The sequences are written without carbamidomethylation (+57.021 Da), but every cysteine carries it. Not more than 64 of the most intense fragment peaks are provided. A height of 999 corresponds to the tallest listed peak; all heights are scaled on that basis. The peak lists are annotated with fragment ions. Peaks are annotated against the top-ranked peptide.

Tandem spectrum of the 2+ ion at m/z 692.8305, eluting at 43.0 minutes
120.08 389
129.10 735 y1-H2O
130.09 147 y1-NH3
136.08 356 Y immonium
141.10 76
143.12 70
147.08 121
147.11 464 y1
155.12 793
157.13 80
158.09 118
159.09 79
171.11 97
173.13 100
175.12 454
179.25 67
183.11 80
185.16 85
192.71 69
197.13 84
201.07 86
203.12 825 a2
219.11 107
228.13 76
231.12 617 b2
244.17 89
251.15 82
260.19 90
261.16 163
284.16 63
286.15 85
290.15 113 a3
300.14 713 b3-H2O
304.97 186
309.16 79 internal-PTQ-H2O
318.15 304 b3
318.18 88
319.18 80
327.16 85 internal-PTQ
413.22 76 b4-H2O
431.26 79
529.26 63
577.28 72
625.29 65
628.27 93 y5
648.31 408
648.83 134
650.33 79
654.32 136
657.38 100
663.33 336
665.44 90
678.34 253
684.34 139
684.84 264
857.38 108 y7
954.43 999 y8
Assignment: VMSLPTQSCAYK (confidence 0.99)
Chemical formula: C59H97N15O19S2; Monoisotopic mass: 1383.6527 Da; Matched intensity: 48%; Backbone bonds with an ion: 6 of 11; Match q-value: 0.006

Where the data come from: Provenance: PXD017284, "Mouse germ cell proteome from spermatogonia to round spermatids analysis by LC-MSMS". The origin of the sample is Mus musculus. The sample: material: male germ cells; fraction: fraction 5. Protease for the digest: trypsin. Acquired on Q Exactive HF with HCD.